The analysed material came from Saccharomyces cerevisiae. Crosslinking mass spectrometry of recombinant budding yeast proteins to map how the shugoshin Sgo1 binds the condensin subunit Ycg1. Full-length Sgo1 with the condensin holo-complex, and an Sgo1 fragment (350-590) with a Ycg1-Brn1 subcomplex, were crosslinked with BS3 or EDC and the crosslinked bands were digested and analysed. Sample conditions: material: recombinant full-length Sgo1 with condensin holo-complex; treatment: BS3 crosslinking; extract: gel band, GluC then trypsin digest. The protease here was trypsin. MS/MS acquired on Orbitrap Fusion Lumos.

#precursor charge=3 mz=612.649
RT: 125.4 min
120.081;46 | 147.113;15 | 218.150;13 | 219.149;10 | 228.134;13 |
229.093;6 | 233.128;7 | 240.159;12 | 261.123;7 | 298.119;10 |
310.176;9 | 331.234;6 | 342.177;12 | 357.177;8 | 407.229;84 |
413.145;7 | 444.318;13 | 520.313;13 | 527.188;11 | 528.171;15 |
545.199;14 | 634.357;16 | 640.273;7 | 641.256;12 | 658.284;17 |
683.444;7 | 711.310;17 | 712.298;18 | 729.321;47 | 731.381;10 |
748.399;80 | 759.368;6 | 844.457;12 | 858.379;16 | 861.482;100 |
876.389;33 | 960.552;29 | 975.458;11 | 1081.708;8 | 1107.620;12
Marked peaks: {"147.11": "y1", "310.18": "y2", "407.23": "y3", "520.31": "y4", "634.36": "y5", "748.40": "y6", "861.48": "y7", "960.55": "y8", "1107.62": "y9", "545.20": "b4", "658.28": "b5", "729.32": "b6", "876.39": "b7", "975.46": "b8", "844.46": "y7-NH3", "298.12": "b2-NH3", "413.15": "b3-NH3", "527.19": "b4-H2O", "528.17": "b4-NH3", "640.27": "b5-H2O", "641.26": "b5-NH3", "711.31": "b6-H2O", "712.30": "b6-NH3", "858.38": "b7-H2O", "228.13": "internal LN", "229.09": "internal NN", "233.13": "internal PY-CO", "261.12": "internal PY", "342.18": "internal LNN", "120.08": "imm F"}
Assignment: QWDDIAFVLNNLPYK
Posterior probability: 99%
Modified residues: none
Calculated monoisotopic mass: 1834.9254 Da
Share of listed intensity explained: 88%
Cleavages seen: 11 of 14